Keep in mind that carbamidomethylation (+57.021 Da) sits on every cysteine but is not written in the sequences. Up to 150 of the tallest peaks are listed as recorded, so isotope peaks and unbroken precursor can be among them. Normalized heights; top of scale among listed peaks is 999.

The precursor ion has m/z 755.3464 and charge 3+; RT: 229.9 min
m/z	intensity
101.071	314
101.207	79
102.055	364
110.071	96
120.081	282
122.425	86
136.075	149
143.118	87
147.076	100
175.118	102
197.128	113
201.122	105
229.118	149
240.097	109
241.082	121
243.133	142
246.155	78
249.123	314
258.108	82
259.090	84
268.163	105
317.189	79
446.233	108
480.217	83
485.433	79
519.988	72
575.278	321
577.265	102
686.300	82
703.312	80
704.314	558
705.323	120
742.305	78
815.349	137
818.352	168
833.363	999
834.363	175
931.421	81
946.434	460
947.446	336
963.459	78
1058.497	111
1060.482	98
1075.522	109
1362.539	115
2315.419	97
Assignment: MAQQMLDLEEQLEEEEAAR with an M+1 precursor - 0.90
Formula: C92H151N25O37S2
Theoretical neutral mass: 2262.0144 Da
Share of listed intensity explained: 70%
Bonds covered: 12 of 18
Observed mass: 2263.017 Da (M+1 peak)
Labelled peaks: 101.071 (imm(Q)), 102.055 (imm(E)), 175.118 (y1), 201.122 (internal LD-CO), 229.118 (internal LD), 240.097 (internal EQ-H2O), 241.082 (internal EE-H2O), 243.133 (internal LE), 246.155 (y2), 258.108 (internal EQ), 259.090 (internal EE), 317.189 (y3), 446.233 (y4), 575.278 (y5), 686.300 (b6-NH3), 703.312 (b6), 704.314 (y6), 705.323 (y6 isotope), 815.349 (y7-H2O), 818.352 (b7), 833.363 (y7), 834.363 (y7 isotope), 931.421 (b8), 946.434 (y8), 947.446 (y8 isotope), 1060.482 (b9)

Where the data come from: Taxonomy: Homo sapiens. The sample: fraction: 08. The proteins were cleaved with trypsin. The method of fragmentation was HCD.